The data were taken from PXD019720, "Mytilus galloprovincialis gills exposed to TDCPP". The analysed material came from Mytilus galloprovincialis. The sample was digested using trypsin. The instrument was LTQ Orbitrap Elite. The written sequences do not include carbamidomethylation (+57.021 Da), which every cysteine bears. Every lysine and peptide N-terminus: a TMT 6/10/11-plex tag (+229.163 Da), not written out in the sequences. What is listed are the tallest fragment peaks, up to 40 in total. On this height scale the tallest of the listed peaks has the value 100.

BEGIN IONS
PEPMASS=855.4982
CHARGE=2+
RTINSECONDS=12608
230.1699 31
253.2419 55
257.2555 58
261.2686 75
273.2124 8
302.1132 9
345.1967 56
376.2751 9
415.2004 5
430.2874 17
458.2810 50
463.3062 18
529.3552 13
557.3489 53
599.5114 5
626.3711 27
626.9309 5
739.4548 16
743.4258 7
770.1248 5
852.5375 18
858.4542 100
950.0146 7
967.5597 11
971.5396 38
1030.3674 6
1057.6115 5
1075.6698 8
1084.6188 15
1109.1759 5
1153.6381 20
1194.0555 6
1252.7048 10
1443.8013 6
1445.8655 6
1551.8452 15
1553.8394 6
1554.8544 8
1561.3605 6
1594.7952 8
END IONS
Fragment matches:
ion	m/z
y1	376.2751
y2	463.3062
y3	626.3711
y4	739.4548
y5	852.5375
y6	967.5597
y7	1153.6381
y8	1252.7048
b1	345.1967
b2	458.2810
b3	557.3489
b4	743.4258
b5	858.4542
b6	971.5396
b7	1084.6188
a2	430.2874
a3	529.3552
int WD	302.1132
whole tag	230.1699
Likeliest peptide: DLVWDLIYSK
Estimated confidence: 0.99
Mods: only the fixed ones
Theoretical neutral mass: 1708.9806 Da
Matched intensity: 63%
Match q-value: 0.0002
Protein's organism: Mytilus galloprovincialis
Precursor neutral mass: 1708.982 Da
Stretches of unproven order: none